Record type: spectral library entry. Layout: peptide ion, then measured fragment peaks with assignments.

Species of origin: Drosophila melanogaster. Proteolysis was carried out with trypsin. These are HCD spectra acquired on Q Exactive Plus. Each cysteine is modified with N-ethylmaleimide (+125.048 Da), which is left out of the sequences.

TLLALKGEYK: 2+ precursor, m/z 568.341
84.045 3 E-H2O immonium
84.081 4 K-NH3 immonium
86.097 21 L/I immonium
97.168 2
97.171 3
101.071 8
102.055 2 E immonium
102.159 3
110.072 2
111.508 1
129.102 8 y1-H2O
130.086 2 y1-NH3
136.076 6 Y immonium
142.123 4
143.118 3
147.113 4 y1
157.133 1 int(LA-CO)
175.119 5
185.128 1 int(LA)
187.144 100 a2
187.151 1
188.140 1
197.129 1 b2-H2O
201.123 1
212.103 2
213.087 1
215.139 32 b2
215.150 1
221.860 1
230.114 2
240.098 2
245.124 1
258.108 2
262.151 2
268.165 2
284.160 2
310.177 6 y2
328.223 3 b3
331.871 1
339.203 1
339.915 1
343.190 1
361.219 2
383.282 1
399.145 1
399.261 2 b4
407.157 1
407.699 1
409.219 2
425.166 3
442.905 1
443.175 1
461.274 12 y8(2+)
474.303 2
480.256 2
496.240 4 y4
512.345 1 b5
517.816 2 y9(2+)
536.770 1
556.270 2
558.308 10
561.335 6
581.304 4
582.308 6
605.269 3
612.371 2
624.335 2 y5
627.800 3
640.433 1
668.996 1
671.712 1
674.419 4
720.349 2
737.419 5 y6
744.369 2
744.912 1
745.372 4
752.385 1
775.466 2
780.803 1
808.455 10 y7
826.505 2 b8
831.400 3
832.402 5
876.513 4
883.415 1
901.422 1
908.468 2
918.432 11
919.435 51
919.529 2
921.539 13 y8
950.495 1
953.494 1
Match confidence: 99%

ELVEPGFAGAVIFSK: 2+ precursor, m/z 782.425
110.072 6
120.081 21 F immonium
121.511 6
121.623 3
128.107 2
129.066 2 int(AG)
129.103 14 y1-H2O
130.087 5 y1-NH3
136.076 10
143.118 2
147.113 7 y1
148.060 2
155.082 7 int(PG)
167.081 2
175.119 8
177.103 5
185.092 2
185.129 2
185.165 4 int(LV-CO)
187.108 3
197.129 12
199.181 5
201.124 8 int(VE-CO)
213.160 5 int(LV)
214.155 5
215.103 3
215.139 42 a2
225.124 13 b2-H2O
227.103 2 int(EP)
227.176 4
228.135 2 int(GAV)
229.119 26 int(VE)
234.145 8 y2
238.119 5
242.150 4
243.134 70 b2
248.161 2
256.129 3
259.092 2
261.160 3 int(IF)
274.156 3
296.197 13
302.150 6 int(PGF)
324.192 22 b3-H2O
326.171 2 int(VEP)
342.203 25 b3
353.182 2
354.165 3
358.161 3
370.196 3
372.175 3
373.188 5 int(PGFA)
381.214 12 y3
385.188 6
413.183 4
430.208 2 int(PGFAG)
443.250 4 a4
453.235 3 b4-H2O
457.740 2
466.746 6
471.246 10 b4
473.246 2
484.220 4
494.298 8 y4
495.256 2
501.245 7 int(PGFAGA)
547.307 39 y11(2+)
548.318 10
572.320 2
593.367 5 y5
600.314 12
612.278 2
664.401 2 y6
681.395 3
699.404 2
713.399 11
721.425 17 y7
773.413 3 prec-H2O(2+)
774.365 4
778.409 2
784.481 4
792.462 18 y8
812.489 2
835.432 3
842.445 2
860.470 4
871.393 3
932.485 9
935.392 7
939.530 5 y9
989.507 6
996.552 11 y10
1048.478 3
1076.527 3
1093.605 100 y11
1163.571 5
1195.548 2
1204.640 5 y12-H2O
1222.650 15 y12
1321.717 4 y13
Match confidence: 99%

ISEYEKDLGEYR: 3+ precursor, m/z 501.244
110.072 13
120.081 14
126.055 3
128.082 3
128.107 6
129.066 3
129.102 39
130.065 4
130.086 8
131.118 3
132.081 3
136.076 39 Y immonium
143.082 3
147.113 11
155.081 3
157.134 3
158.093 4 y1-NH3
159.077 3
159.092 4
169.134 4
170.060 4
171.076 4
173.129 23 a2
175.119 17 y1
183.113 9 b2-H2O
185.165 3
189.087 6 int(SE-CO)
197.129 10
199.072 3 int(SE-H2O)
199.181 6
201.069 3
201.123 19 b2
209.128 3
215.139 7
217.082 16 int(SE)
219.113 5
224.424 5
225.124 4
229.118 3 int(DL)
240.135 7 int(EK-H2O)
242.150 5
243.134 3
244.129 4 int(KD)
247.108 4
249.160 3
254.150 3
258.144 4 int(EK)
265.118 10 int(EY-CO)
267.116 5
272.172 5
293.113 7 int(EY)
293.130 3
303.214 6
312.156 5 b3-H2O
325.708 4
338.182 25 y2
345.188 5
351.202 3
359.204 10
380.146 5 int(SEY)
403.712 9
423.203 3
438.235 6
440.729 10 y7(2+)
445.230 7
473.872 4
496.247 8 y8-H2O(2+)
505.252 6 y8(2+)
509.187 4 int(SEYE)
522.268 3
524.246 20 y4
536.233 3 int(YEKD)
551.318 4
581.302 4
586.782 32 y9(2+)
605.258 3
616.350 3
637.331 14 y5
642.300 18 y10-H2O(2+)
651.305 23 y10(2+)
652.344 3
665.410 3
667.802 3
685.820 10 y11-H2O(2+)
694.820 100 y11(2+)
709.358 12
713.344 3
745.397 3
752.360 26 y6
759.435 5
806.416 7
816.362 4
835.383 3
840.390 4
865.395 4 b7
880.452 18 y7
991.467 3
1009.498 10 y8
1051.456 4
1173.556 4
Match confidence: 99%

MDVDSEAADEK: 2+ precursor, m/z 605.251
84.081 19 K-NH3 immonium
86.097 27
95.486 5
97.169 8
104.053 65 M immonium
106.061 5
108.697 5
110.072 11
120.081 5
129.102 35 y1-H2O
130.087 8 y1-NH3
133.006 5
136.076 9
147.113 24 y1
156.858 5
160.348 5
167.308 6
173.093 9
174.059 11
174.851 6
175.119 20
176.570 5
184.345 5
187.108 8 int(DV-CO)
200.139 9
201.069 17
209.104 6
215.103 7 int(DV)
219.080 24 a2
228.134 10
230.782 6
243.134 6
247.075 100 b2
254.150 5
254.704 5
258.145 8 y2-H2O
262.117 6
276.155 17 y2
307.168 6
314.382 6
331.402 5
340.113 5
346.142 13 b3
379.661 6
386.215 7
391.182 8 y3
393.777 5
453.743 10
462.220 8 y4
501.818 8
528.029 6
533.256 17 y5
583.292 7
584.969 6
596.744 8 prec-NH3(2+)
606.979 6
662.300 12 y6
749.333 45 y7
769.355 7
857.409 6
864.359 61 y8
963.427 47 y9
1029.341 6
1061.540 7
1078.454 29 y10
Match confidence: 99%